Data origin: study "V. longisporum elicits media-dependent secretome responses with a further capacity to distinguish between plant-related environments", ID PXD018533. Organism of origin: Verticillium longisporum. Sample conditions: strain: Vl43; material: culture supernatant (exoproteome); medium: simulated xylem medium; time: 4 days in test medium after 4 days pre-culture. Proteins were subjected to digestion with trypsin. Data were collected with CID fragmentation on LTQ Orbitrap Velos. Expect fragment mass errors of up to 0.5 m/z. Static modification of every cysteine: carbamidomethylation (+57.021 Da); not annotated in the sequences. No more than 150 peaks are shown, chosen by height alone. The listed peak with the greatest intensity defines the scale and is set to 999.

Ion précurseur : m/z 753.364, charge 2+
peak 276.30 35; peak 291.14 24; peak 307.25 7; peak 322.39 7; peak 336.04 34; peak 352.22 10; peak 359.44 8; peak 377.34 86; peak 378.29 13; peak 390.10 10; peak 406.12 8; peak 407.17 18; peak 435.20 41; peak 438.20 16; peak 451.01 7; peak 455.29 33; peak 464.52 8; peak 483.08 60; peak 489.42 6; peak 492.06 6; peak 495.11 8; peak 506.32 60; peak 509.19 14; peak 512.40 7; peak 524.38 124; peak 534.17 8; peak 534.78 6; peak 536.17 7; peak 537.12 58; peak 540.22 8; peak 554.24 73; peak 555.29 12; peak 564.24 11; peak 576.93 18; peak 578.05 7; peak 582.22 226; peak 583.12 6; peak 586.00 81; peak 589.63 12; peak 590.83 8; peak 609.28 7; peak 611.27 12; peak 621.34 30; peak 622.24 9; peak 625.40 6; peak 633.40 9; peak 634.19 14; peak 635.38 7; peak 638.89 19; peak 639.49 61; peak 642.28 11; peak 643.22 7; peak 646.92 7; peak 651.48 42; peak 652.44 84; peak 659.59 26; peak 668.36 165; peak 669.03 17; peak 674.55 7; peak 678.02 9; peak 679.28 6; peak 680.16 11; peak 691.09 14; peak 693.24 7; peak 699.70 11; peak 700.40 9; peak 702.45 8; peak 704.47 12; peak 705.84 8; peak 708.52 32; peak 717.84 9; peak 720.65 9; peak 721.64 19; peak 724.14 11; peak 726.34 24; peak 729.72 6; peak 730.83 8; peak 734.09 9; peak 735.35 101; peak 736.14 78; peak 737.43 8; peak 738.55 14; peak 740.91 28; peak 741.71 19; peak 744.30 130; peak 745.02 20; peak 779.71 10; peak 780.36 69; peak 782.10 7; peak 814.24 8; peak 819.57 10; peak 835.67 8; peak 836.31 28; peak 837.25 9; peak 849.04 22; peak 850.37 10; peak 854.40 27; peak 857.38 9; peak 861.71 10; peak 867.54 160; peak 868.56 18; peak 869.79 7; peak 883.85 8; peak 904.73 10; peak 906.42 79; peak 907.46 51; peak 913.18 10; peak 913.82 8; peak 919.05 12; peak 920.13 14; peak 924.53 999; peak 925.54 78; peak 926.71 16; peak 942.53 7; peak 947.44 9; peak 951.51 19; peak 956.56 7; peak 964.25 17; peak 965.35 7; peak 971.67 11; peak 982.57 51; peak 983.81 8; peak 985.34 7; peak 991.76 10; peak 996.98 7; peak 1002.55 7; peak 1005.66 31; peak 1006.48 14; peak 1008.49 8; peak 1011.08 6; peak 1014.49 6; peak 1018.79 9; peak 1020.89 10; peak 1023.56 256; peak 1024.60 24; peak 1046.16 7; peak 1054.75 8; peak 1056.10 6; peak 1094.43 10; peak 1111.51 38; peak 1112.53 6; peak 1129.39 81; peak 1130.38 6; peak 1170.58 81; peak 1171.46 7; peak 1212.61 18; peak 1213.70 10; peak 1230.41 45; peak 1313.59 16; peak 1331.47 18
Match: FGMFVGSQQFTTR (0.99)
PTMs: none
Chemical formula: C68H100N18O19S
Intensity explained: 67%
Bonds covered: 10 of 12
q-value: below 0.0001
Stretches of unproven order: F1-G2, T12-R13
Peak identities: 276.30 y2; 336.04 b3; 377.34 y3; 378.29 y3 isotope; 455.29 a4; 483.08 b4; 506.32 y4-H2O; 524.38 y4; 554.24 a5; 582.22 b5; 583.12 b5 isotope; 586.00 y10 2+; 621.34 b6-H2O; 622.24 b6-H2O isotope; 639.49 b6; 651.48 y11 2+; 652.44 y5; 708.52 b7-H2O; 726.34 b7; 744.30 precursor-H2O 2+; 780.36 y6; 836.31 b8-H2O; 837.25 b8-H2O isotope; 854.40 b8; 867.54 y7; 868.56 y7 isotope; 906.42 y8-H2O; 924.53 y8; 925.54 y8 isotope; 982.57 b9; 1005.66 y9-H2O; 1006.48 y9-H2O isotope; 1023.56 y9; 1024.60 y9 isotope; 1111.51 b10-H2O; 1112.53 b10-H2O isotope; 1129.39 b10; 1130.38 b10 isotope; 1170.58 y10; 1171.46 y10 isotope